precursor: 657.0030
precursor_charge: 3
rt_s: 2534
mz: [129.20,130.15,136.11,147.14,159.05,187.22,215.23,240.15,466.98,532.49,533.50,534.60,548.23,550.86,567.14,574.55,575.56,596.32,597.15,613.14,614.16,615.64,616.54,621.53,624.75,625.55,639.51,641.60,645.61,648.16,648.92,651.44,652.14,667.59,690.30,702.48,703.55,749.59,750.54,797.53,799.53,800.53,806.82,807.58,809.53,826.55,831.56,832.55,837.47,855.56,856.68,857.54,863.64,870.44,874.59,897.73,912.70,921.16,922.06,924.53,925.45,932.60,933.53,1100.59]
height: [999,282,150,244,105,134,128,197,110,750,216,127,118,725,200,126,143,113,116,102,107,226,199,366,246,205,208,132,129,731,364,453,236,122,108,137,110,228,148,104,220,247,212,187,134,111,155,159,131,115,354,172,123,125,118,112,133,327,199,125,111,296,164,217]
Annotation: 129.20 y1-H2O; 136.11 immonium Y; 147.14 y1; 159.05 immonium W; 240.15 b2-H2O; 466.98 y7²⁺; 567.14 y9²⁺; 651.44 parent-H2O³⁺; 702.48 y5; 749.59 y12²⁺; 806.82 y13²⁺; 831.56 y6; 837.47 b7; 855.56 b14²⁺; 856.68 y14²⁺; 921.16 y15²⁺; 924.53 b8; 932.60 y7; 933.53 y7+i
Best candidate: KEVDYSDSLTEKQWLK
How sure: 99%
Calculated monoisotopic mass: 1967.9840 Da
Error: +1.6 ppm
Intensity explained: 34%
Bonds covered: 11 of 15
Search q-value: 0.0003
Protein match: SWI/SNF-related matrix-associated actin-dependent regulator of chromatin subfamily A member 4 (SMARCA4, P51532)
Location: 1375-1390
Organism: Homo sapiens

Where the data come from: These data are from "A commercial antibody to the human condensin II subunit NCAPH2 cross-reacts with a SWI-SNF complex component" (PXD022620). Sample source (organism): Homo sapiens. Conditions of this sample: extract: on-bead tryptic digest of immunoprecipitate; method: Orbitrap Fusion. The peptides come from proteins digested with trypsin. The spectra were recorded with HCD fragmentation. Fragment tolerance: 0.5 m/z.